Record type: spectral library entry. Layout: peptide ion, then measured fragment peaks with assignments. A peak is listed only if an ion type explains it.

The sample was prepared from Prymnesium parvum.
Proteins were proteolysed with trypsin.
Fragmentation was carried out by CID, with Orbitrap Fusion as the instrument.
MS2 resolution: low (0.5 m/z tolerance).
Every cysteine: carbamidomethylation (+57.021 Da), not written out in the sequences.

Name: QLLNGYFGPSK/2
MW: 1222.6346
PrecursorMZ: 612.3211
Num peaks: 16
242.13 3 b2
331.15 4 y3
338.22 3 b3-NH3
355.23 4 b3
388.26 13 y4
435.32 2 y8^2+
452.20 3 b4-NH3
509.29 5 b5-NH3
535.29 11 y5
603.36 100 parent-H2O^2+
672.38 6 b6-NH3
698.33 4 y6
755.39 11 y7
819.44 4 b7-NH3
869.46 10 y8
982.58 9 y9
Probability correct: 99%

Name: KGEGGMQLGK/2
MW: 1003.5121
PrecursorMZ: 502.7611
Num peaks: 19
147.18 7 y1
169.16 5 b2-NH3
204.13 31 y2
315.20 9 b3
355.10 16 b4-NH3
428.28 5 y4-NH3
493.83 32 parent-H2O^2+
560.29 5 b6
616.33 7 y6-NH3
633.31 4 y6
688.34 11 b7
689.29 5 b7 isotope
690.47 16 y7
801.38 27 b8
819.43 12 y8
820.61 6 y8 isotope
858.51 45 b9
876.49 100 y9
877.44 52 y9 isotope
Probability correct: 99%